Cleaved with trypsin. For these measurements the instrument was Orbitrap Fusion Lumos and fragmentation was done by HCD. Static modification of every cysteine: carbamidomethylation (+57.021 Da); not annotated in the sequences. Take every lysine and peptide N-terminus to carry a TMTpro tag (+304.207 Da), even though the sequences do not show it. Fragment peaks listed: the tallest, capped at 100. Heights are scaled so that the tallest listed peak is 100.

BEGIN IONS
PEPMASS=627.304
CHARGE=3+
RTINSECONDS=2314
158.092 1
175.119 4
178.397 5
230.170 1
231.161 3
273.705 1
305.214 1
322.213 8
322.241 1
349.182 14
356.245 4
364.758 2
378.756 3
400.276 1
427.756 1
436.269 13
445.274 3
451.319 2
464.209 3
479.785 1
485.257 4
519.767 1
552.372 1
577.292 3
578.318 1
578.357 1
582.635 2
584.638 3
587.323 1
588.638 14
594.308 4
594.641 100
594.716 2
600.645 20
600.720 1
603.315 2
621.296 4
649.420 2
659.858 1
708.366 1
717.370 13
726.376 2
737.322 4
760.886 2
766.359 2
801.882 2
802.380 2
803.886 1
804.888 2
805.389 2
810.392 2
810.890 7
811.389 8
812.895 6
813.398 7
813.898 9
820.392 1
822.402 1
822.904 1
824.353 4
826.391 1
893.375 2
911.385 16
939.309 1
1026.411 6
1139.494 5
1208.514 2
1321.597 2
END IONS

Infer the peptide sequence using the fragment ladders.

For precursor m/z 627.304 and charge 3+: neutral mass 1878.890 Da.

y series, C-terminal residue first, counted from water plus a proton (19.018):
y1 175.119: +156.101 = R
y3 349.182: +174.063 = a mass that would fit S + S
y4 464.209: +115.027 = D
y5 577.292: +113.083 = L/I
y6 737.322: +160.030 = C(+57.02)
y7 824.353: +87.031 = S
y8 911.385: +87.032 = S
y9 1026.411: +115.026 = D
y10 1139.494: +113.083 = L/I
Remaining mass between the last y ion and MH+: 740.40 = an unread stretch

The steps fix <gap 740.40>LDSSCLD<gap 174.063>R, where a mass stands for residues that they leave open. L stands for leucine or isoleucine, which have the same mass.

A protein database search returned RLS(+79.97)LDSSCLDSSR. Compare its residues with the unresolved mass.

- (+304.21)-RLS(+79.97): calculated 740.391, observed 740.40
- SS: calculated 174.064, observed 174.063
Total: 1878.883 Da calculated, 1878.890 Da from the precursor.

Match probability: 0.99
Assigned peaks: 158.09 is y1-NH3; 175.12 is y1; 231.16 is b1 2+; 305.21 is whole tag; 322.21 is b3-H3PO4 2+; 349.18 is y3; 378.76 is b4-H3PO4 2+; 436.27 is b5-H3PO4 2+; 464.21 is y4; 479.79 is b6-H3PO4 2+; 485.26 is b5 2+; 519.77 is b6-H2O 2+; 577.29 is y5; 594.64 is p-H3PO4 3+; 603.32 is b8-H3PO4 2+; 621.30 is p-H2O 3+; 659.86 is b9-H3PO4 2+; 717.37 is b10-H3PO4 2+; 737.32 is y6; 760.89 is b11-H3PO4 2+; 766.36 is b10 2+; 824.35 is y7; 893.38 is y8-H2O; 911.39 is y8; 1026.41 is y9; 1139.49 is y10; 1208.51 is y11-H3PO4; 1321.60 is y12-H3PO4